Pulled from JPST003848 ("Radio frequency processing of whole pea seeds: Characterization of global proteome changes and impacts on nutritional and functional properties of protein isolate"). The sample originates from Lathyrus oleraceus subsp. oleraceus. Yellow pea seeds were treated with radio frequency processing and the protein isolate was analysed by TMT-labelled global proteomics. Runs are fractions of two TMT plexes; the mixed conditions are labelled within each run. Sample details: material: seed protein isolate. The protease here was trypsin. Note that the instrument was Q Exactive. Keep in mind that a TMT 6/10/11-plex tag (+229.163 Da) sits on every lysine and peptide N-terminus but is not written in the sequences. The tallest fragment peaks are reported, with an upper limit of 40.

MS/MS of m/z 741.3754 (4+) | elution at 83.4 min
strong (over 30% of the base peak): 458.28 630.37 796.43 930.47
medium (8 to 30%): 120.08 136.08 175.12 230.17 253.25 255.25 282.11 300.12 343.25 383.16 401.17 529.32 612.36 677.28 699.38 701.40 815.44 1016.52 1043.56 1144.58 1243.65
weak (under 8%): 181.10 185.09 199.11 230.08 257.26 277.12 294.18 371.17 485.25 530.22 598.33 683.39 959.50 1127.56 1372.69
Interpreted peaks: y1 at 175.12, y3 at 485.25, y4 at 598.33, y5 at 699.38, y6 at 796.43, y7 at 959.50, y8 at 1016.52, y9 at 1144.58, y10 at 1243.65, y11 at 1372.69, b1 at 343.25, b2 at 458.28, b3 at 529.32, b4 at 630.37, b5 at 701.40, b6 at 815.44, b7 at 930.47, b8 at 1043.56, y9-NH3 at 1127.56, b4-H2O at 612.36, b5-H2O at 683.39, internal PT-H2O at 181.10, internal PS at 185.09, internal PT at 199.11, internal ND at 230.08, internal FE at 277.12, internal PSD-H2O at 282.11, internal PSD at 300.12, internal PSDT at 401.17, internal PSDTFE at 677.28, immonium F at 120.08, immonium Y at 136.08, cleaved tag at 230.17
Best candidate: LDATANDIPSDTFEVQGYPTLYFR (0.99)
Chemical formula: C132[13C]4H201N30[15N]O43 | Monoisotopic mass: 2961.4599 Da | Precursor mass error: +4.2 ppm | Explained intensity: 91% | Observed mass: 2961.472 Da | Order taken from the database: P9-F13, Y22-F23